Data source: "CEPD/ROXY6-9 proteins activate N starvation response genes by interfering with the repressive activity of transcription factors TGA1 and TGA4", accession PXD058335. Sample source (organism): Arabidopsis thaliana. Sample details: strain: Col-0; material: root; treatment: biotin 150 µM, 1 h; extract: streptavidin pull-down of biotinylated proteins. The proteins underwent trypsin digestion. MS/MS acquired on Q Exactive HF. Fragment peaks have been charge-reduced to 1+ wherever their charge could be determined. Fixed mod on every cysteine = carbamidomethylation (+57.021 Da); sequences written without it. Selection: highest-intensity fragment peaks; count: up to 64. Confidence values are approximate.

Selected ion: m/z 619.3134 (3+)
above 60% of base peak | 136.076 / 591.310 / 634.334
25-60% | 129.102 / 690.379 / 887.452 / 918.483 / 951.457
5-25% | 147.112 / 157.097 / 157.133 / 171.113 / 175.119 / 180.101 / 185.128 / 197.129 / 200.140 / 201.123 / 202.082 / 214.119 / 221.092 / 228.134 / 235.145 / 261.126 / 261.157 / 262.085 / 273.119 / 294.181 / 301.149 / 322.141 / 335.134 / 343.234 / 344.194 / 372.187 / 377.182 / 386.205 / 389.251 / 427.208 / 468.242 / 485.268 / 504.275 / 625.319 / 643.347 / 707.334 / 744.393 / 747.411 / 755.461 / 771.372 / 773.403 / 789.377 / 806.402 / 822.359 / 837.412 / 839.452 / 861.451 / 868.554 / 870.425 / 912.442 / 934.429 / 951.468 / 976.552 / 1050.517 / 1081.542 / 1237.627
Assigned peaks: 591.310 = y5 | 136.076 = imm Y | 690.379 = y6 | 951.457 = y8 | 887.452 = b9-H2O | 157.133 = a2 | 389.251 = y3 | 185.128 = b2 | 175.119 = y1 | 202.082 = int(SN) | 504.275 = y4 | 806.402 = b8 | 837.412 = y7 | 485.268 = b5 | 301.149 = int(SNV) | 372.187 = int(ASNV) | 262.085 = int(NM(ox)) | 643.347 = b7 | 322.141 = int(SAY) | 1050.517 = y9 | 214.119 = int(NV) | 386.205 = b4 | 789.377 = b8-NH3 | 273.119 = int(ASN) | 934.429 = y8-NH3 | 468.242 = b5-NH3 | 377.182 = int(YVN)
Match: IASNVSAYVNM(ox)VSDTLR
Estimated confidence: 99%
Chemical formula: C78H130N22O28S; Precursor mass error: +2.0 ppm; Cleavages seen: 12 of 16; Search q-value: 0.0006